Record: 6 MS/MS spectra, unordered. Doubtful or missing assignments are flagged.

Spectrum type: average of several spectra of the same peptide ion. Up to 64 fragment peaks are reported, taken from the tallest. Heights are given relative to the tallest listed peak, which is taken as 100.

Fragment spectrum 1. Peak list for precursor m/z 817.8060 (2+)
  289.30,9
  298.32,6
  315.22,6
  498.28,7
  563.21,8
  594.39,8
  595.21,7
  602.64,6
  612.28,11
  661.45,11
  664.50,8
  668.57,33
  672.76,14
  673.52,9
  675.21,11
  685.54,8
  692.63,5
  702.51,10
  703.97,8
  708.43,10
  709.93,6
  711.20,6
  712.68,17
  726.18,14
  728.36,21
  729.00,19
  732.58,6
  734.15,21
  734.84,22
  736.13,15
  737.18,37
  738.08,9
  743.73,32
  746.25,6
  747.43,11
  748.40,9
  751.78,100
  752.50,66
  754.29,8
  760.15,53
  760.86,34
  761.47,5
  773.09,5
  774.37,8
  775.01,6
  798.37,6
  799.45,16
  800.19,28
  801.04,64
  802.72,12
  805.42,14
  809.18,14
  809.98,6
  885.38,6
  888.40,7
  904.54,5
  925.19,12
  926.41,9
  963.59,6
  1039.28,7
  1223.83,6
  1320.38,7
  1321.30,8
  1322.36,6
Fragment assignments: 289.30: y2 +NR, 664.50: y5 +M[Oxidation]NN, 925.19: y7 +NM[Oxidation], 1039.28: y8 +N, 1320.38: y10 +S[Phospho]N, 760.86: y12²⁺ +SI, 315.22: b3 +NSI, 668.57: y11-H3PO4²⁺, 708.43: y11-H2O²⁺, 751.78: y12-H2O²⁺, 298.32: b3-NH3, 498.28: b5-H3PO4, 612.28: b6-H3PO4, 726.18: b7-H3PO4
Proposed peptide: NSIS[Phospho]NNNM[Oxidation]M[Oxidation]NNNR (confidence 0.95)
Mods: phosphorylation on S4, oxidation on M8 and oxidation on M9

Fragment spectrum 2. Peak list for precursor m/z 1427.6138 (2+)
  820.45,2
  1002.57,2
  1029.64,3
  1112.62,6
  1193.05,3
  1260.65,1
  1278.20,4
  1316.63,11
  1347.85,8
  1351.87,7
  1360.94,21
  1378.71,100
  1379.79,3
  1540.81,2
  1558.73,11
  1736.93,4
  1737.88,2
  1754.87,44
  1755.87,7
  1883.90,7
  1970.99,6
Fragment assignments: 820.45: y7, 1112.62: y9 +YE, 1316.63: y11 +GF, 1558.73: y13 +NQ, 1754.87: y15 +PV, 1883.90: y16 +E, 1970.99: y17 +S, 1029.64: y18²⁺ +S, 1193.05: y21²⁺ +DVL, 1540.81: y13-H2O, 1736.93: y15-H2O, 1278.20: y23-H3PO4²⁺, 1002.57: b10-H3PO4, 1378.71: precursor-H3PO4²⁺, 1755.87: y15 isotope
Proposed peptide: SNTS[Phospho]DVLSSEPVNQGFYEQHASSYK (confidence 0.50) / SNT[Phospho]SDVLSSEPVNQGFYEQHASSYK (confidence 0.25) / S[Phospho]NTSDVLSSEPVNQGFYEQHASSYK (confidence 0.10)

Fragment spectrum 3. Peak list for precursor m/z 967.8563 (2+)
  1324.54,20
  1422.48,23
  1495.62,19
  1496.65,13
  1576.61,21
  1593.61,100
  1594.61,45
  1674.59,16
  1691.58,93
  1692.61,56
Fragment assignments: 1422.48: y12, 1576.61: b14, 1691.58: b15 +D, 1324.54: y12-H3PO4, 1593.61: b15-H3PO4, 1674.59: b15-NH3, 1594.61: b15-H3PO4 isotope, 1692.61: b15 isotope
Proposed peptide: LGENVNDGAS[Phospho]ENS[Phospho]EDPK (confidence 0.60)

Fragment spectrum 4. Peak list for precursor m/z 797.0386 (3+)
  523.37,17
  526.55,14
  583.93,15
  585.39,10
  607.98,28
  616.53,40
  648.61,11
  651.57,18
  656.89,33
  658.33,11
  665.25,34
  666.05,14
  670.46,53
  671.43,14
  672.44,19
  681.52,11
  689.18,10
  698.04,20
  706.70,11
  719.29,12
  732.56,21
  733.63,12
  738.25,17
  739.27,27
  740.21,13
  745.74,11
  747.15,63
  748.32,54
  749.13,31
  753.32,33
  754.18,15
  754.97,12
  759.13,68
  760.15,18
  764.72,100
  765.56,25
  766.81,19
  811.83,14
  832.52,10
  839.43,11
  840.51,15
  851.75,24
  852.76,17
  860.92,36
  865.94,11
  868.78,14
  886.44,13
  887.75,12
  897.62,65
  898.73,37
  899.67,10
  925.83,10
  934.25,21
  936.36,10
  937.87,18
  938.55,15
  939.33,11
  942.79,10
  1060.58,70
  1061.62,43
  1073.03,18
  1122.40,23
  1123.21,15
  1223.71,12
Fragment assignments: 523.37: y4, 670.46: y5 +F, 897.62: y7 +NI, 1060.58: y8 +Y, 1223.71: y9 +Y, 839.43: b6, 938.55: b7 +V, 583.93: b9²⁺ +NN, 665.25: b10²⁺ +Y, 747.15: b11²⁺ +Y, 934.25: b14²⁺ +NIF, 840.51: b7-H3PO4, 616.53: b10-H3PO4²⁺, 698.04: b11-H3PO4²⁺, 764.72: precursor-H3PO4³⁺, 671.43: y5 isotope, 898.73: y7 isotope, 1061.62: y8 isotope
Proposed peptide: KKNS[Phospho]WDVNNYYNIFNYVK (confidence 0.99)
Mods: phosphorylation on S4

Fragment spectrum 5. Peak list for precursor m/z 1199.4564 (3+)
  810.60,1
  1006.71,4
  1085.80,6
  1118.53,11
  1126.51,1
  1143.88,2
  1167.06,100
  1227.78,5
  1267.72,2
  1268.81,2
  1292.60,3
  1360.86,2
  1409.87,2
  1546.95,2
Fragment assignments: 1292.60: y10, 1085.80: y26-H3PO4³⁺, 1143.88: b17-H2O²⁺, 1409.87: b22-H3PO4²⁺, 1118.53: y26³⁺ or b26-H3PO4³⁺, 1167.06: precursor-H3PO4³⁺
Proposed peptide: Y[Phospho]DKDNENQHFKENHT[Phospho]EDETDHEQNYEK (confidence 0.25) / YDKDNENQHFKENHT[Phospho]EDET[Phospho]DHEQNYEK (confidence 0.20) / Y[Phospho]DKDNENQHFKENHTEDET[Phospho]DHEQNYEK (confidence 0.05)

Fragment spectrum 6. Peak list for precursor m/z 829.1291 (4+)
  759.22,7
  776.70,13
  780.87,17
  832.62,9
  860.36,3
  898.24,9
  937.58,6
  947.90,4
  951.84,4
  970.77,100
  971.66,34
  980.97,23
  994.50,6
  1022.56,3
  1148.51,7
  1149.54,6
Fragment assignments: 994.50: y8, 832.62: y13²⁺, 970.77: y15²⁺ +FE, 1148.51: b9, 776.70: b13-H3PO4²⁺
Proposed peptide: IYS[Phospho]MKTDDNIIFEFQKEHMNDINYPK (confidence 0.30) / IYSMKT[Phospho]DDNIIFEFQKEHMNDINYPK (confidence 0.20) / IY[Phospho]SMKTDDNIIFEFQKEHMNDINYPK (confidence 0.10)

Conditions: Species sampled: Plasmodium falciparum. Peptide fragmentation: CID. Low-resolution MS/MS; allow 0.5 m/z on fragment masses.